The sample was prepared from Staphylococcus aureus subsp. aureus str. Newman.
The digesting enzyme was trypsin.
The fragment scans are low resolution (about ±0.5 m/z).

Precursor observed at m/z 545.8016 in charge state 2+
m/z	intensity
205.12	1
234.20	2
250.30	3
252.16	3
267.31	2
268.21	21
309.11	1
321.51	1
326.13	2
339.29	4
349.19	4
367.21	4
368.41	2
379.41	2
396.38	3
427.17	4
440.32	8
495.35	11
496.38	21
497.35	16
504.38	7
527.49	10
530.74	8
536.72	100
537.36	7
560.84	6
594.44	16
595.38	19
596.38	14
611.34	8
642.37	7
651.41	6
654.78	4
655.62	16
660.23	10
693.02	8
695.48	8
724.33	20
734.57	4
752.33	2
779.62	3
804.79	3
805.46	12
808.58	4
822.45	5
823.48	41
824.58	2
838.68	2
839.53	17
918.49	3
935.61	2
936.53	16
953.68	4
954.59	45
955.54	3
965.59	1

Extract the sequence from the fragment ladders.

Neutral precursor mass: 1089.589 Da, from m/z 545.8016 at charge 2+.

y ladder, read from the C-terminal end, beginning with water plus a proton (19.018):
y? 268.21: +249.19 = residues left unassigned
y? 496.38: +228.17 = a gap (could be D + L/I, or E + V, or M + P, or N + N, in either order)
y? 611.34: +114.96 = D
y? 839.53: +228.19 = a gap (could be D + L/I, or E + V, or M + P, or N + N, in either order)
y? 954.59: +115.06 = D
Last y ion to whole peptide (MH+): 136.01 = residues left unassigned

b series, reading in from the N-terminus, initial value a proton (1.007):
b2 252.16: +251.15 = a gap (could be H + N, in either order)
b3 367.21: +115.05 = D
b5 595.38: +228.17 = a gap (could be D + L/I, or E + V, or M + P, or N + N, in either order)
b7 823.48: +228.10 = a gap (could be D + L/I, or E + V, or M + P, or N + N, in either order)
b8 936.53: +113.05 = L/I
Difference between MH+ less water and the last b ion: 136.06 = residues left unassigned

Between the cleavages of b 367.21 and y 611.34, by the precursor mass: 113.05 = L/I

That gives [gap 136.01]DDLD[gap 228.10]L[gap 136.06]; these steps do not settle the rest. Any L could be I.

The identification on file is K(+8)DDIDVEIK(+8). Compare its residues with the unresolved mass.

136.01 Da is K(+8), whose residues add up to 136.109.
228.10 Da is VE, whose residues add up to 228.111.
136.06 Da is K(+8), whose residues add up to 136.109.
Its calculated mass is 1089.589 Da, and the precursor gives 1089.589.

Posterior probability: 99%
What each peak is:
268.21 y_2 +IK(+8)
496.38 y_4 +VE
611.34 y_5 +D
839.53 y_7 +DI
954.59 y_8 +D
252.16 b_2 +K(+8)D
367.21 b_3 +D
595.38 b_5 +ID
823.48 b_7 +VE
936.53 b_8 +I
250.30 y_2-H2O
594.44 y_5-NH3
822.45 y_7-NH3
234.20 b_2-H2O
349.19 b_3-H2O
805.46 b_7-H2O
918.49 b_8-H2O
339.29 a_3
536.72 p-H2O^2+
824.58 b_7 M+1
955.54 y_8 M+1